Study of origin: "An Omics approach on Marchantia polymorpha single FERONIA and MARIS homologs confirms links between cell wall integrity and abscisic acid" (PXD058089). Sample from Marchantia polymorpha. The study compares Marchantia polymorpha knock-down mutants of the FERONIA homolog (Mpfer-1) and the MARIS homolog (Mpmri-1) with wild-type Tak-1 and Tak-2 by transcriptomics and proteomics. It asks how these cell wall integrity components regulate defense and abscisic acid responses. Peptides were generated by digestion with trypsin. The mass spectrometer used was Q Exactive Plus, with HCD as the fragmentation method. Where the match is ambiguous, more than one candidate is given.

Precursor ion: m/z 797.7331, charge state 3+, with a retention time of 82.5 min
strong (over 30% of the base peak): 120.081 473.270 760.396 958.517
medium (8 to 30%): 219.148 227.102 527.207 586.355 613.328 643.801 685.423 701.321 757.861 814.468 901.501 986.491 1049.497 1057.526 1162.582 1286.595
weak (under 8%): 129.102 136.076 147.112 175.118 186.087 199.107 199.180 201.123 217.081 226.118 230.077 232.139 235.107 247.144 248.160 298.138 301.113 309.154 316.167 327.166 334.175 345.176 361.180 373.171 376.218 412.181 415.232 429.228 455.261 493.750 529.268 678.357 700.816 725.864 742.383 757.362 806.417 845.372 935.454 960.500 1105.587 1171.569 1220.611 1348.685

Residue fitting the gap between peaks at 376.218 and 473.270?
Measured gap 97.052 versus residue mass 97.053: a match to proline (P).

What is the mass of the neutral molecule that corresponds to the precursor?
Evaluating 3 × (m/z − 1.00728) gives 2390.177 Da.

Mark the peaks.
120.081  imm. F
129.102  y1-H2O+
147.112  y1+
186.087  int AN
199.107  int PE-CO
199.180  a2+
217.081  int SE
226.118  int PGA
227.102  int PE
230.077  int ND
248.160  y2+
298.138  int PEA
301.113  int AND
327.166  int PGAT
373.171  int GSEV
376.218  y4+
412.181  int PEAN
429.228  b7++
455.261  y5-H2O+
473.270  y5+
493.750  b8++
527.207  int PEAND
529.268  b9++
586.355  y6+
613.328  b5+
643.801  b11++
685.423  y7+
742.383  b6-H2O+
760.396  b6+
814.468  y8+
845.372  b15-NH3++
901.501  y9+
958.517  y10+
986.491  b8+
1057.526  b9+
1105.587  y11+
1171.569  b10+
1220.611  y12+
1286.595  b11+

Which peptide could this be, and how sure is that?
* LLRDDFPEANDFGSEVIPGATK - almost certain

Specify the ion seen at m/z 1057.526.
For m/z 1057.526, the assignment is b9+: the first 9 residues (LLRDDFPEA), charge 1+.

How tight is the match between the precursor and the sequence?
From the calculated m/z, 797.7324, an error of +0.9 ppm follows.